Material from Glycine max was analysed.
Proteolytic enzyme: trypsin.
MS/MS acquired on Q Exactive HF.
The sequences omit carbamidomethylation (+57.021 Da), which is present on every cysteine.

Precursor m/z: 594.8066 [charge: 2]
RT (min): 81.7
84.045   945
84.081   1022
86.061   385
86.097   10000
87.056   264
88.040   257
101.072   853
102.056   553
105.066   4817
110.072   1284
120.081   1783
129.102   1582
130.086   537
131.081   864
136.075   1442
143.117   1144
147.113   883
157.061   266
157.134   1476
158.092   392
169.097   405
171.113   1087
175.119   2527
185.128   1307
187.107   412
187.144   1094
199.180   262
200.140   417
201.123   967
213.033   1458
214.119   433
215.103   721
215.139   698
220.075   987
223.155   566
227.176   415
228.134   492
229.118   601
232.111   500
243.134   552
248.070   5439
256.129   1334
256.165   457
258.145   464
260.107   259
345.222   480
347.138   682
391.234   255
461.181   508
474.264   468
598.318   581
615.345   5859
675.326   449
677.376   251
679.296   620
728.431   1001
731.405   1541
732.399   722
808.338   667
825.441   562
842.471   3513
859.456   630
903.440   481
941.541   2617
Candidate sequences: {"SCVNLPTLER": "99%"}
Theoretical neutral mass: 1187.5969 Da; Explained intensity: 53%; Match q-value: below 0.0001; Measured neutral mass: 1187.599 Da
Labelled peaks:
84.045   945 "E-H2O immonium"
84.081   1022 "?"
86.061   385 "?"
86.097   10000 "L/I immonium"
87.056   264 "N immonium"
88.040   257 "?"
101.072   853 "?"
102.056   553 "E immonium"
105.066   4817 "?"
110.072   1284 "?"
120.081   1783 "?"
129.102   1582 "?"
130.086   537 "?"
131.081   864 "?"
136.075   1442 "?"
143.117   1144 "?"
147.113   883 "?"
157.061   266 "?"
157.134   1476 "?"
158.092   392 "y_1-NH3"
169.097   405 "?"
171.113   1087 "?"
175.119   2527 "y_1"
185.128   1307 "?"
187.107   412 "?"
187.144   1094 "internal TL-CO"
199.180   262 "?"
200.140   417 "internal NL-CO"
201.123   967 "?"
213.033   1458 "?"
214.119   433 "internal VN"
215.103   721 "?"
215.139   698 "internal TL"
220.075   987 "a_2"
223.155   566 "?"
227.176   415 "?"
228.134   492 "internal NL"
229.118   601 "?"
232.111   500 "internal CV-CO"
243.134   552 "internal LE"
248.070   5439 "b_2"
256.129   1334 "?"
256.165   457 "?"
258.145   464 "?"
260.107   259 "internal CV"
345.222   480 "?"
347.138   682 "b_3"
391.234   255 "?"
461.181   508 "b_4"
474.264   468 "?"
598.318   581 "y_5-NH3"
615.345   5859 "y_5"
675.326   449 "?"
677.376   251 "?"
679.296   620 "?"
728.431   1001 "y_6"
731.405   1541 "?"
732.399   722 "?"
808.338   667 "?"
825.441   562 "y_7-NH3"
842.471   3513 "y_7"
859.456   630 "?"
903.440   481 "?"
941.541   2617 "y_8"